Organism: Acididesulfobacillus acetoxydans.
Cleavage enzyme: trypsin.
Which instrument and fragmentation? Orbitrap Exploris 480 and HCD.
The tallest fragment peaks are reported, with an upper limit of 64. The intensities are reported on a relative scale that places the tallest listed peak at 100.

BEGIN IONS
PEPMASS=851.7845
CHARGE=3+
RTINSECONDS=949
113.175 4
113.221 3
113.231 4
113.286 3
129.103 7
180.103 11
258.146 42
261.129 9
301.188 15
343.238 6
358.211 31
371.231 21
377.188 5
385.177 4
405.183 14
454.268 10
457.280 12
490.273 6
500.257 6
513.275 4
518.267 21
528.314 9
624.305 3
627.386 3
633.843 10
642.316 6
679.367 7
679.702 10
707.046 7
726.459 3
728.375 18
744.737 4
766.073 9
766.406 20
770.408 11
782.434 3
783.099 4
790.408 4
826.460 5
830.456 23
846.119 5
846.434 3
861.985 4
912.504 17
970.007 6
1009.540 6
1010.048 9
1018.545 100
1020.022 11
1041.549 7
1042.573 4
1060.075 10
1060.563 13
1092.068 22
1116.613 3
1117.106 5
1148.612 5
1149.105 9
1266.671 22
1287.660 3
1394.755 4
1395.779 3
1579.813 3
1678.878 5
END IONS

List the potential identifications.
SGIIM[Oxidation]PDTAKEKPQEGEVVAVGPGK
Estimated confidence: 99%
Lower-ranked matches: n/a

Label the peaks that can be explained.
y20(2+) 1018.545 | b3 258.146 | y4 358.211 | p-CH4SO(3+) 830.456 | y21(2+) 1092.068 | y13 1266.671 | b4 371.231 | b5 518.267 | y22(3+) 13C 766.406 | y10 912.504 | y3 301.188 | y5 457.280 | y13(2+) 633.843 | b5-CH4SO 454.268 | int. IM[Oxidation] 261.129 | y22(3+) 766.073 | y22(2+) 13C 1149.105 | y6 528.314 | y20-NH3(2+) 1010.048 | y11 1041.549 | y1-H2O 129.103 | a5 490.273 | y20-H2O(2+) 1009.540 | int. PDTAKE 642.316 | b5-H2O 500.257 | y19(2+) 970.007 | a4 343.238 | y22(2+) 1148.612 | y16(2+) 826.460 | p-NH3(3+) 846.119 | y17(2+) 861.985 | y14 1394.755 | int. PDTA 385.177 | y7 627.386 | b12 1287.660 | y8 726.459